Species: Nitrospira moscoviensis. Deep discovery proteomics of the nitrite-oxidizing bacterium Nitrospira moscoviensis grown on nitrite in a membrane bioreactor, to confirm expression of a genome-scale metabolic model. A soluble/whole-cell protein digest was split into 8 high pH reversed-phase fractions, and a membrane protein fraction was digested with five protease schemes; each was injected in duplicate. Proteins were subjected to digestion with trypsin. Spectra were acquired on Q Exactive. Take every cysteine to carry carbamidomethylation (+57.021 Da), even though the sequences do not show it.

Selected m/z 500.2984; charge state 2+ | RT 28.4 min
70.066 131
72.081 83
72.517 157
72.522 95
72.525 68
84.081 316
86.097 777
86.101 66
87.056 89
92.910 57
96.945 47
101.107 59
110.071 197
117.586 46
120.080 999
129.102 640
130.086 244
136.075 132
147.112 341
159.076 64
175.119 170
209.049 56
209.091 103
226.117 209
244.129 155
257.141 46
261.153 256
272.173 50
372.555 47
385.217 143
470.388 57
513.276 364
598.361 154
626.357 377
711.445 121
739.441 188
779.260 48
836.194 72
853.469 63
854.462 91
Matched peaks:
* 147.112 = y1
* 261.153 = y2
* 385.217 = b3
* 513.276 = b4
* 257.141 = b4²⁺
* 626.357 = b5
* 739.441 = b6
* 129.102 = y1-H2O
* 130.086 = y1-NH3
* 244.129 = y2-NH3
* 598.361 = a5
* 711.445 = a6
* 84.081 = Imm-K-NH3
* 86.097 = Imm-L/I
* 87.056 = Imm-N
* 101.107 = Imm-K
Suggested sequence: RLDQLLNK
ID confidence: high
Monoisotopic mass: 998.5873 Da | Precursor error: -5.0 ppm | Explained intensity: 58% | Bond coverage: 5 of 7 | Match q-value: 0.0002 | Source protein: Uncharacterized protein (NITMOv2_1180, A0A0K2G9G2) | Residues: 144-151 | Precursor neutral mass: 998.582 Da